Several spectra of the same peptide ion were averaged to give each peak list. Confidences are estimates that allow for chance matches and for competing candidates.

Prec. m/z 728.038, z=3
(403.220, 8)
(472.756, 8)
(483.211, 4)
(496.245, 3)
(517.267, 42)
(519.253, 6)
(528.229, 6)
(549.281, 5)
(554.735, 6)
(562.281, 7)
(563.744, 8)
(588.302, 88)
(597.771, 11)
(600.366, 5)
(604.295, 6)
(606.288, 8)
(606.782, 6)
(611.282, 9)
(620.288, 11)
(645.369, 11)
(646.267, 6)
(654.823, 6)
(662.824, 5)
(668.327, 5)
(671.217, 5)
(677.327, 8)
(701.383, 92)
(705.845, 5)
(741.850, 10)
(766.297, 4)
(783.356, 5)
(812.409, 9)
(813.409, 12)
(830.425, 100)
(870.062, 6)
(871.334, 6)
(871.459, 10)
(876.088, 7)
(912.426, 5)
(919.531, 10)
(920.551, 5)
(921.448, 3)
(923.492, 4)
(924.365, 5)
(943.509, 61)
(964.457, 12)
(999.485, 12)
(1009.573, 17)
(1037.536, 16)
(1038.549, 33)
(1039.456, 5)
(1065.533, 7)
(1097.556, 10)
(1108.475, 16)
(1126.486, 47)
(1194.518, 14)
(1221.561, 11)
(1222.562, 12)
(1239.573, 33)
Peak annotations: 403.220: y3, 517.267: y4, 563.744: b11++, 588.302: y5, 611.282: b12-H2O++, 620.288: b12++, 701.383: y6, 812.409: y7-H2O, 830.425: y7, 943.509: y8, 999.485: y18++, 1039.456: b10, 1108.475: b11-H2O, 1126.486: b11, 1221.561: b12-H2O, 1222.562: b12-H2O iso1, 1239.573: b12
Proposed peptides:
1. ALASISHEDDSIIELANEVR | high, 90%
Modifications: none; Formula: C92H152N26O35; Explained intensity: 63%

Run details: Taxonomy: Zea mays. Fragmentation = CID.